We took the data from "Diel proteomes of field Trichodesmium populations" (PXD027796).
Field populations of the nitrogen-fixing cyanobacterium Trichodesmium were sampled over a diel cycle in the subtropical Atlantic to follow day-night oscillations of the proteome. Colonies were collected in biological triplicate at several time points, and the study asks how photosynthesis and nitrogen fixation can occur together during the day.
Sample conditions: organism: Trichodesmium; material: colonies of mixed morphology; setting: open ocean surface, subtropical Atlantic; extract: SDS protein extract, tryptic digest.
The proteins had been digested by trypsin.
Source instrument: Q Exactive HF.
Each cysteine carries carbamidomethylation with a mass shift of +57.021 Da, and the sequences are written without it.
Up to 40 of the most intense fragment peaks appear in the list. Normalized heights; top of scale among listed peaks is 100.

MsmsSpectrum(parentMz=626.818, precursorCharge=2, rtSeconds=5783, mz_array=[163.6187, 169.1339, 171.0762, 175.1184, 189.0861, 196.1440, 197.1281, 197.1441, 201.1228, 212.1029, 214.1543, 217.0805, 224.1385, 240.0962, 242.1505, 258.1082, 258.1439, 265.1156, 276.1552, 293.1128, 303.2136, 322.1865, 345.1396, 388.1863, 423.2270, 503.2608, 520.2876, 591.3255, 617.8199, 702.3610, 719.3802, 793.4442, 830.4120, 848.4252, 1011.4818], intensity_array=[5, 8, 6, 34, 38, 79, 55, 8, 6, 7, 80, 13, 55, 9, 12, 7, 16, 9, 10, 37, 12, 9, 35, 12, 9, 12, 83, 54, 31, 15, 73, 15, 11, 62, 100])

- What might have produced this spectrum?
  QLYEQAPTFR (prob. 0.99)

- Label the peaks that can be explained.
  1011.4818 [y8]; 520.2876 [y4]; 214.1543 [a2]; 719.3802 [y6]; 848.4252 [y7]; 224.1385 [b2-H2O]; 591.3255 [y5]; 293.1128 [internal YE]; 175.1184 [y1]; 617.8199 [parent-H2O²⁺]; 702.3610 [y6-NH3]; 388.1863 [b3-NH3]; 242.1505 [b2]; 503.2608 [y4-NH3]; 830.4120 [b7]; 240.0962 [internal EQ-H2O]; 423.2270 [y3]; 322.1865 [y2]; 265.1156 [internal YE-CO]; 258.1082 [internal EQ]

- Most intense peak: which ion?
  For m/z 1011.4818, the assignment is y8: the last 8 residues (YEQAPTFR), charge 1+.

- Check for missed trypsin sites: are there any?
  No site was missed.

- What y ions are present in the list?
  y1, y2, y3, y4, y5, y6, y7 and y8.